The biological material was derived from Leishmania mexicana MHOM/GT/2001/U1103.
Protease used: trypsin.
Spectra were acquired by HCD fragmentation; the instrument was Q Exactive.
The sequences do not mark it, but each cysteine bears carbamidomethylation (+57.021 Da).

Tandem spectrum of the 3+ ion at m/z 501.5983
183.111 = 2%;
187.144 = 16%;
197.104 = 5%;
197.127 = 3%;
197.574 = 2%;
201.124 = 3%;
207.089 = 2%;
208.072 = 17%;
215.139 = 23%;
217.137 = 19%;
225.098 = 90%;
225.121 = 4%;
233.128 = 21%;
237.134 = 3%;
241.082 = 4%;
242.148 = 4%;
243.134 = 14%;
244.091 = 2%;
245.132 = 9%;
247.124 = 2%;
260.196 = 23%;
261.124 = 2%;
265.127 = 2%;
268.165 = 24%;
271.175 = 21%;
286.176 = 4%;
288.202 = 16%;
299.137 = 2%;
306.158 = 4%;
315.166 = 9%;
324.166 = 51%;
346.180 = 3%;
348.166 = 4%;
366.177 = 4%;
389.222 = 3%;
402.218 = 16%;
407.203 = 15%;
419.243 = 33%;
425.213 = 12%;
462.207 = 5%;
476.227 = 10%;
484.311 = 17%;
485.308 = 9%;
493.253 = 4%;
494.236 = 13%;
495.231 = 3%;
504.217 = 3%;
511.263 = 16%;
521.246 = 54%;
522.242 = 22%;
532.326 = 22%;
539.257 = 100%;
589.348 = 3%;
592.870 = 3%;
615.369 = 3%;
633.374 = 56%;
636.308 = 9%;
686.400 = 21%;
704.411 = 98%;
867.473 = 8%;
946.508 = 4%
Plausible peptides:
1) SHVTNPYATLMLR | 99%
Chemical formula: C66H107N19O19S; Mass error: +1.3 ppm; Intensity explained: 80%; Bonds covered: 10 of 12; Protein match: Uncharacterized protein (LMXM_04_0050, E9AJY9); Position in protein: 480-492; Order not shown by the fragments: S1-H2, L12-R13
Peaks accounted for: b5 = 539.257, y6 = 704.411, b2 = 225.098, y5 = 633.374, b5-H2O = 521.246, b3 = 324.166, y3 = 419.243, int. ATL-H2O = 268.165, int. TL = 215.139, y4 = 532.326, y6-H2O = 686.400, y2-NH3 = 271.175, int. LM-CO = 217.137, int. TL-CO = 187.144, y2 = 288.202, a5 = 511.263, y3-NH3 = 402.218, b4-H2O = 407.203, b4 = 425.213, int. LM = 245.132, int. VTN = 315.166, b6 = 636.308, y7 = 867.473, a2 = 197.104, y8-H2O = 946.508, b3-H2O = 306.158, int. ATL = 286.176, int. TLM = 346.180, int. TL-H2O = 197.127, y5-H2O = 615.369, int. VT = 201.124, int. HV = 237.134, b5-H2O²⁺ = 261.124, b2-H2O = 207.089, int. VT-H2O = 183.111